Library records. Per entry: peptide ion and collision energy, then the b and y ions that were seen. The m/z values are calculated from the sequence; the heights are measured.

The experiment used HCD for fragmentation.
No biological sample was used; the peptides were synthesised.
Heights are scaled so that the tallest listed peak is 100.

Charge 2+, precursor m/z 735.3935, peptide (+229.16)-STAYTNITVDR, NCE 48
175.12/100.00 y1;
290.15/8.00 y2;
317.20/24.00 b1;
389.21/5.00 y3;
418.25/26.00 b2;
489.29/41.99 b3;
603.35/2.00 y5;
652.35/20.00 b4;
717.39/2.00 y6;
753.40/9.00 b5;
867.44/10.00 b6;
1052.54/1.00 y9

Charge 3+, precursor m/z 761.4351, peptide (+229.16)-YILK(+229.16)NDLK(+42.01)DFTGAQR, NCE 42
175.12/95.02 y1;
303.18/12.00 y2;
374.21/7.00 y3;
393.23/100.00 b1;
431.24/18.01 y4;
488.83/12.00 b4(2+);
506.32/50.00 b2;
532.28/13.00 y5;
545.85/8.00 b5(2+);
603.37/81.01 b6(2+);
619.40/20.00 b3;
659.91/13.00 b7(2+);
679.35/75.98 y6;
744.96/9.00 b8(2+);
794.38/14.00 y7;
802.48/35.01 b9(2+);
832.45/3.00 y12(2+);
876.01/2.00 b10(2+);
888.99/4.00 y13(2+);
945.54/3.00 y14(2+);
955.05/1.00 b12(2+);
964.48/10.00 y8;
1054.59/3.00 b14(2+);
1077.57/30.00 y9;
1192.60/6.00 y10;
1205.73/3.00 b6;
1306.64/7.00 y11

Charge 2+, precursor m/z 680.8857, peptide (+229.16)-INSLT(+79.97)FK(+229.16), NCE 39
343.25/100.00 b1;
376.28/87.01 y1;
523.34/89.99 y2;
544.33/62.01 b3;
657.41/31.01 b4

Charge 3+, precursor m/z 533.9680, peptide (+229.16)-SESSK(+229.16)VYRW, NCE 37
205.10/10.00 y1;
317.20/12.00 b1;
361.20/5.00 y2;
446.24/25.00 b2;
489.29/100.00 b5(2+);
490.80/5.00 y5(2+);
533.28/11.00 b3;
538.82/83.98 b6(2+);
577.83/16.00 y7(2+);
620.35/58.98 b7(2+);
623.33/8.00 y4;
642.35/8.00 y8(2+)

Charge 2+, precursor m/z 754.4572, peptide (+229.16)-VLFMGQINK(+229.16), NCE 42
329.24/100.00 b1;
376.28/31.01 y1;
442.32/66.99 b2;
490.32/35.01 y2;
589.39/39.99 b3;
603.40/16.00 y3;
720.43/12.00 b4;
731.46/5.00 y4;
777.45/10.00 b5;
788.48/17.00 y5;
905.51/16.00 b6;
919.52/11.00 y6;
1018.60/4.00 b7;
1066.59/7.00 y7;
1132.64/2.00 b8;
1179.68/6.00 y8

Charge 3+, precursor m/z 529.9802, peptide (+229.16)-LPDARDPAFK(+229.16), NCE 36
343.25/15.00 b1;
346.22/3.00 y4(2+);
376.28/6.00 y1;
391.74/3.00 b5(2+);
449.25/22.00 b6(2+);
517.30/100.00 y7(2+);
523.34/7.00 y2;
555.33/47.00 b3;
594.38/3.00 y3;
623.34/10.00 y9(2+);
626.37/2.00 b4;
691.43/18.99 y4;
806.46/2.00 y5

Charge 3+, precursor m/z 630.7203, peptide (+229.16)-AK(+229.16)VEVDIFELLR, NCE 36
175.12/41.99 y1;
288.20/3.00 y2;
301.21/5.00 b1;
329.74/11.00 b2(2+);
379.27/9.00 b3(2+);
401.29/18.01 y3;
443.79/37.01 b4(2+);
493.33/10.00 b5(2+);
530.33/4.00 y4;
550.84/100.00 b6(2+);
607.38/42.99 b7(2+);
658.47/1.00 b2;
677.40/10.00 y5;
680.92/31.01 b8(2+);
745.44/77.98 b9(2+);
790.48/36.01 y6;
795.48/9.00 y11(2+);
801.98/17.00 b10(2+);
858.52/9.00 b11(2+);
886.58/2.00 b4;
905.51/13.00 y7;
1004.58/13.00 y8;
1100.67/3.00 b6;
1133.62/9.00 y9;
1213.76/2.00 b7;
1232.69/6.00 y10;
1489.87/2.00 b9

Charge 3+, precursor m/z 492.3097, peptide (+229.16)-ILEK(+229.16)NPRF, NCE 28
343.25/5.00 b1;
419.24/7.00 y3;
445.77/24.00 y5(2+);
471.82/26.00 b4(2+);
510.30/8.00 y6(2+);
528.84/100.00 b5(2+);
566.84/23.00 y7(2+);
577.37/9.00 b6(2+);
585.38/21.00 b3